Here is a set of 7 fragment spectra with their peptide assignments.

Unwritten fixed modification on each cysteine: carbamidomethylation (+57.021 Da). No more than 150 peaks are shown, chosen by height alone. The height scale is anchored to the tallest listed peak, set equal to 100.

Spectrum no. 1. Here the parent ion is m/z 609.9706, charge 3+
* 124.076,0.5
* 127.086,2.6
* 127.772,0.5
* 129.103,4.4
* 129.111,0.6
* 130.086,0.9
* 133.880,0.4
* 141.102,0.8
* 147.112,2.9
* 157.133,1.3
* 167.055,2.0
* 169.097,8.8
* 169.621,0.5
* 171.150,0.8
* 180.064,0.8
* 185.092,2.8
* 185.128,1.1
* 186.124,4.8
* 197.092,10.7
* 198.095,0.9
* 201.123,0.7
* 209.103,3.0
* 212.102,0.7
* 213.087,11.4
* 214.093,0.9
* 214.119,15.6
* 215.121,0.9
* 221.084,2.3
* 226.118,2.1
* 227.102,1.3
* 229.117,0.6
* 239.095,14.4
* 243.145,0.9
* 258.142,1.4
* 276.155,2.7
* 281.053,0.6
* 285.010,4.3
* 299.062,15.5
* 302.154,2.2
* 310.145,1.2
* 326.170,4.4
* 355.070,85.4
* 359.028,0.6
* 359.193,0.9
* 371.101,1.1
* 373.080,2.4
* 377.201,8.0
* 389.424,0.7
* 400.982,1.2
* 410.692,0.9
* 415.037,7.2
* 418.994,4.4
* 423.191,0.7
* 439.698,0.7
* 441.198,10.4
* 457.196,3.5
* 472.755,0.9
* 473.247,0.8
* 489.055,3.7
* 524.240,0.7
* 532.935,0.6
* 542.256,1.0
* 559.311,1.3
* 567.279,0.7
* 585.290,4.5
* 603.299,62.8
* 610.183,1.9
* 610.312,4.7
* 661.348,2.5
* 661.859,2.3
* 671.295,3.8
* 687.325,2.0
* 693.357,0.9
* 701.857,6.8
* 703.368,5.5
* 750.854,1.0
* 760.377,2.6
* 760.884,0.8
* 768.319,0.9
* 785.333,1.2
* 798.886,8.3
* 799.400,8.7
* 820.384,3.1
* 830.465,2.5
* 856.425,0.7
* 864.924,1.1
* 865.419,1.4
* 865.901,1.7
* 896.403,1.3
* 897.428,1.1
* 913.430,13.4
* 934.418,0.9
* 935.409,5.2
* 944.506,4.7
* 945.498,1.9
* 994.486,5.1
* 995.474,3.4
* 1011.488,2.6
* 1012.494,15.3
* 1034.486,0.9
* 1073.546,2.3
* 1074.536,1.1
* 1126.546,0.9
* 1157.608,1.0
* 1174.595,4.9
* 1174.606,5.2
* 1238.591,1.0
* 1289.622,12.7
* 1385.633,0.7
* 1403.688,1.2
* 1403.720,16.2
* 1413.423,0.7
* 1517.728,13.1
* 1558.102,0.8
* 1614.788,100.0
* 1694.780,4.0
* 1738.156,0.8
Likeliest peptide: VNPDLDTENKVPETEK
Chance of being right: 0.99
Precursor mass error: +0.1 ppm
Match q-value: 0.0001
Peaks accounted for: y1 147.112; y2 276.155; y3 377.201; y5 603.299; y5++ 302.154; y7 830.465; y8 944.506; y8++ 472.755; y9 1073.546; y10 1174.595; y11 1289.622; y12++ 701.857; y13 1517.728; y14 1614.788; y15++ 864.924; b2 214.119; b10 1126.546; y1-H2O 129.103; y1-NH3 130.086; y2-H2O 258.142; y3-H2O 359.193; y5-H2O 585.290; y13-NH3++ 750.854; y14-H2O++ 798.886; b2-NH3 197.092; a2 186.124; int PD-CO 185.092; int DL-CO 201.123; int NP 212.102; int PD 213.087; int PE 227.102; int DL 229.117; int NK 243.145; int PDL 326.170; int PDLD 441.198; int PETE 457.196; b2-NH3 13C 198.095; int PD 13C 214.093; b2 13C 215.121; y15++ 13C 865.419

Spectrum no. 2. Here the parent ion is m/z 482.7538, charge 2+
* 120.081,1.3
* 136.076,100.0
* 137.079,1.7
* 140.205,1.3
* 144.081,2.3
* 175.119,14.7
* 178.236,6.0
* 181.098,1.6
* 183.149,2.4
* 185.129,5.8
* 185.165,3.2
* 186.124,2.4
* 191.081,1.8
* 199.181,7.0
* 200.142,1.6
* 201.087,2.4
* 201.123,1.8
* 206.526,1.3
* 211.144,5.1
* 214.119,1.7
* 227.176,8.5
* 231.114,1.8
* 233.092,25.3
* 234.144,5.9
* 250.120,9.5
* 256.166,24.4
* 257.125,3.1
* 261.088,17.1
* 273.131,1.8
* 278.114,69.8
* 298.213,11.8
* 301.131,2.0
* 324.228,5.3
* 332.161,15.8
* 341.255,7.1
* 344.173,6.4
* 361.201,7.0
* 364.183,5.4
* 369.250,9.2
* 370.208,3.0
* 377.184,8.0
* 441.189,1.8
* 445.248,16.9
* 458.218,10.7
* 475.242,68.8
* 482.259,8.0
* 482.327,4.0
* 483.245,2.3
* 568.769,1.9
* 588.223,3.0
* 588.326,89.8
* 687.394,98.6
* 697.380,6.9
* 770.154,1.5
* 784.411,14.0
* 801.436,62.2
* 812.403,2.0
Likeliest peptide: YNVINWR
Chance of being right: 0.99
Precursor mass error: +0.4 ppm
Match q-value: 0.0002
Peaks accounted for: y1 175.119; y2 361.201; y3 475.242; y4 588.326; y5 687.394; y6 801.436; b2 278.114; b3 377.184; y2-NH3 344.173; y3-NH3 458.218; y6-NH3 784.411; b2-NH3 261.088; a2 250.120; int NV-CO 186.124; int NV 214.119; int NW 301.131; immonium Y 136.076; immonium Y 13C 137.079

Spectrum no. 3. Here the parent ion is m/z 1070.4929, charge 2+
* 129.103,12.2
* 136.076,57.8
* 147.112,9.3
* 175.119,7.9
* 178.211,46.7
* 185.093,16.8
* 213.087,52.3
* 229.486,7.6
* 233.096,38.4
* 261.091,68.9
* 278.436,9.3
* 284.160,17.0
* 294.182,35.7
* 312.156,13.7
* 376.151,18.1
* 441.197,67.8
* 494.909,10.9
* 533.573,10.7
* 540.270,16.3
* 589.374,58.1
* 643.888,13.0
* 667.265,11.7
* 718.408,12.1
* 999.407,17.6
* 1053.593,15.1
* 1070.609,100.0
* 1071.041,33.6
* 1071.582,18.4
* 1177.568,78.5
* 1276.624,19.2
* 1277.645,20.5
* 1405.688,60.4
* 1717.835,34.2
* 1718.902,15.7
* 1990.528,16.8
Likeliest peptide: EMYPDVEVNTEDEPVVFK
Chance of being right: 0.90
Precursor mass error: -0.3 ppm
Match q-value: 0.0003
Peaks accounted for: y1 147.112; y2 294.182; y5 589.374; y6 718.408; y10 1177.568; y11 1276.624; y12 1405.688; b2 261.091; y1-H2O 129.103; a2 233.096; int PD-CO 185.093; int PD 213.087; int PDV 312.156; int YPD 376.151; int PDVE 441.197; immonium Y 136.076

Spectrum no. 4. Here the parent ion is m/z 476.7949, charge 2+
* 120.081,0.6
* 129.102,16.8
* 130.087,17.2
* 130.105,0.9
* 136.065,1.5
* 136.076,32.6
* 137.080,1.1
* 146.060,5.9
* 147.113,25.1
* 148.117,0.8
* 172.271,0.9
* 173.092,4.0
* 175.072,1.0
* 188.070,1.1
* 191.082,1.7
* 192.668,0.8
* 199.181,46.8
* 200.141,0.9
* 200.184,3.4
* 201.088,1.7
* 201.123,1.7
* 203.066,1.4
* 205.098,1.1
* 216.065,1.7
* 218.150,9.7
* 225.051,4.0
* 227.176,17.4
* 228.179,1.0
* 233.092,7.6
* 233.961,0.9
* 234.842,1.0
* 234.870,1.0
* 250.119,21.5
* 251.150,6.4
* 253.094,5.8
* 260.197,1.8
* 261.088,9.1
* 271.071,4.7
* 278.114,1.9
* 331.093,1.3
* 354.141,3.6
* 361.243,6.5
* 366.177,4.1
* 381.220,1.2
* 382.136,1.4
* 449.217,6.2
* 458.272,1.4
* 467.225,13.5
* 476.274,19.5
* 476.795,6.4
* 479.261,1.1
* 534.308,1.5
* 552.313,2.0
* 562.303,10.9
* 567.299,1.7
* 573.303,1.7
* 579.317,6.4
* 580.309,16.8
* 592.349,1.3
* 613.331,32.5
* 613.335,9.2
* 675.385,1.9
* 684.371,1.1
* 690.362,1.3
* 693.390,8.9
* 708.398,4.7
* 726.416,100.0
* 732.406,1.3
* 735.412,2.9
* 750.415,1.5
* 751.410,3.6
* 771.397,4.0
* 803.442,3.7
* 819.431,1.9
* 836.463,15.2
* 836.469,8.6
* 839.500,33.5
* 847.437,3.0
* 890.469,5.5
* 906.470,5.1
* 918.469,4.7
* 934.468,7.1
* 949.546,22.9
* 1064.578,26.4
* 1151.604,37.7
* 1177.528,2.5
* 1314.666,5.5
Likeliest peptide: IILHDTIK
Chance of being right: 0.99
Precursor mass error: -0.1 ppm
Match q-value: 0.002
Peaks accounted for: y1 147.113; y2 260.197; y3 361.243; y5 613.331; y6 726.416; y7 839.500; b2 227.176; b5 592.349; b6 693.390; y1-H2O 129.102; y1-NH3 130.087; y6-H2O 708.398; b6-H2O 675.385; a2 199.181; precursor++ 476.795; int LH 251.150; int HD 253.094; int HDT 354.141; int LHD 366.177; int LHDT 467.225; int ILHD 479.261; y1-H2O 13C 130.105; y1 13C 148.117; a2 13C 200.184; b2 13C 228.179

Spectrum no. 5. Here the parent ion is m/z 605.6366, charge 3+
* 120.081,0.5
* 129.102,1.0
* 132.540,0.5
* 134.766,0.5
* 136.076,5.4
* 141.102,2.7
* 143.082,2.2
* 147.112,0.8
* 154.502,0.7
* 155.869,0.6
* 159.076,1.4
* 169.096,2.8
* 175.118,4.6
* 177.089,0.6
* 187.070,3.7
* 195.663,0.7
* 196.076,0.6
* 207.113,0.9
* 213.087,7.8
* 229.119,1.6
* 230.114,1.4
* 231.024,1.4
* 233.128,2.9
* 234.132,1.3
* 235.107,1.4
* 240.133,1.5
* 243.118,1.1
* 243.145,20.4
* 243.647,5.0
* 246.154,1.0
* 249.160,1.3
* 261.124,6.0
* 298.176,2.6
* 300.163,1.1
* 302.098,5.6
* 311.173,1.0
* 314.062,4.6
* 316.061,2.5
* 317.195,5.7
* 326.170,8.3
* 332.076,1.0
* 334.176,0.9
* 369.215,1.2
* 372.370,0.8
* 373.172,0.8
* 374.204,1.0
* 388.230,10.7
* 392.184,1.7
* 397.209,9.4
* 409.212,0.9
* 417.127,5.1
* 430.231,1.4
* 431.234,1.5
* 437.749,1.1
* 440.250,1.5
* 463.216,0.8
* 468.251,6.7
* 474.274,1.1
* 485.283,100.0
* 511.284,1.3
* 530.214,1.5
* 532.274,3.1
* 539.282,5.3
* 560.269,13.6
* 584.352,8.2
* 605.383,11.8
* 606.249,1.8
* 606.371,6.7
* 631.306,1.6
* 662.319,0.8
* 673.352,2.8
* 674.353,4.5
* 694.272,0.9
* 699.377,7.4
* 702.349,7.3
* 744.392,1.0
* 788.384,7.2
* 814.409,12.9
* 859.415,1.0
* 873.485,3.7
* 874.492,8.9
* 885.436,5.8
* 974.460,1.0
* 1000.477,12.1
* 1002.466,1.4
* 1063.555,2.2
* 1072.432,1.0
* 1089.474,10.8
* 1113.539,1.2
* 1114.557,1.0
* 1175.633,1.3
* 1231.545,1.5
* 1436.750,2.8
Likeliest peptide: AAPDIAYIDADDVPAAAR
Chance of being right: 0.99
Precursor mass error: +1.8 ppm
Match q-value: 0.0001
Peaks accounted for: y1 175.118; y2 246.154; y3 317.195; y4 388.230; y5 485.283; y5++ 243.145; y6 584.352; y7 699.377; y8 814.409; y9 885.436; y10 1000.477; y11 1113.539; y15++ 788.384; b2 143.082; b3 240.133; b5 468.251; b6 539.282; b7 702.349; b12 1231.545; y3-NH3 300.163; a5 440.250; a6 511.284; a7 674.353; int AP-CO 141.102; int DA-CO 159.076; int AP 169.096; int DA 187.070; int AY-CO 207.113; int PD 213.087; int DI 229.119; int AY 235.107; int DAD 302.098; int PAAA 311.173; int PDI 326.170; int YID 392.184; int APDI 397.209; int DADD 417.127; int DIAY 463.216; int PDIAY 560.269; int PDIAYI 673.352; immonium Y 136.076; y5++ 13C 243.647

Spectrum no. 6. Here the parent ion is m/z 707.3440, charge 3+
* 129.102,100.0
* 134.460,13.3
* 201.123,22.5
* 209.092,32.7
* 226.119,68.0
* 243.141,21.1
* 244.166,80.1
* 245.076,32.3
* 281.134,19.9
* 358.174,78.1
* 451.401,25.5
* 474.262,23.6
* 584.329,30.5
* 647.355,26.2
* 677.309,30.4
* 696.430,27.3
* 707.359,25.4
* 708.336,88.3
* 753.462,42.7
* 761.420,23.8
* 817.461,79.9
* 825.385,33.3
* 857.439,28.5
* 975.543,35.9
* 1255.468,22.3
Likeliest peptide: NKDIIDEDDSSAGLQM[Oxidation]KPK
Chance of being right: 0.85
Runners-up: NKDIIDEDDSSGALQM[Oxidation]KPK (confidence 0.05)
More than one peptide fits the precursor and some of the fragments.
Precursor mass error: -0.1 ppm
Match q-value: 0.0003
Peaks accounted for for the first candidate: y2 244.166; y5 647.355; y7 817.461; y9 975.543; y15++ 825.385; b2 243.141; b3 358.174; b5 584.329; y1-H2O 129.102; y7-CH4SO 753.462; b2-NH3 226.119; int DE 245.076

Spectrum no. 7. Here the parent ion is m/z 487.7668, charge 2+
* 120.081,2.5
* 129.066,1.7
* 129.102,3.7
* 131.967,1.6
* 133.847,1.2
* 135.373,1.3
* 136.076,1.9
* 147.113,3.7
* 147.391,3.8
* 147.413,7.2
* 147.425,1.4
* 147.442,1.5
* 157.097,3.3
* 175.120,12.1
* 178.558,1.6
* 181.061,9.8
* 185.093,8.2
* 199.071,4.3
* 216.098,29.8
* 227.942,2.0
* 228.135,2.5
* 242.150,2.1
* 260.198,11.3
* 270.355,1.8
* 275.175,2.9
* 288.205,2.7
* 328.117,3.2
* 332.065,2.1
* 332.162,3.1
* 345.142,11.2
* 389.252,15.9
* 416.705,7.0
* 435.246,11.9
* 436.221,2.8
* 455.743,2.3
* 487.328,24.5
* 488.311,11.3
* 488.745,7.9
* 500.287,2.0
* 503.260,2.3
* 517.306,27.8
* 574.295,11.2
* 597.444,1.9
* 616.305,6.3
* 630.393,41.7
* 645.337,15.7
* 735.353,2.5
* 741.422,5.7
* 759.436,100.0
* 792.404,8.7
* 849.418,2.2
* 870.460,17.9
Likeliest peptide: SQELQTLR
Chance of being right: 0.99
Precursor mass error: -0.2 ppm
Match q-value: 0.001
Peaks accounted for: y1 175.120; y2 288.205; y3 389.252; y4 517.306; y5 630.393; y6 759.436; b2 216.098; b3 345.142; y4-NH3 500.287; y6-H2O 741.422; y7-NH3 870.460; y7-H2O++ 435.246; b2-NH3 199.071; b3-NH3 328.117; int LQ 242.150

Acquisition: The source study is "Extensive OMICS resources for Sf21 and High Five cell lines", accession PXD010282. Species listed for the study: Spodoptera frugiperda and Trichoplusia ni. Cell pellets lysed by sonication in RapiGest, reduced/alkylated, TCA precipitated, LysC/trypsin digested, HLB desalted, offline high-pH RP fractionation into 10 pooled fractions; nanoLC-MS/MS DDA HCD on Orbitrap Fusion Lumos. Enzymatic digestion was performed using trypsin. Fragment peaks have been charge-reduced to 1+ wherever their charge could be determined.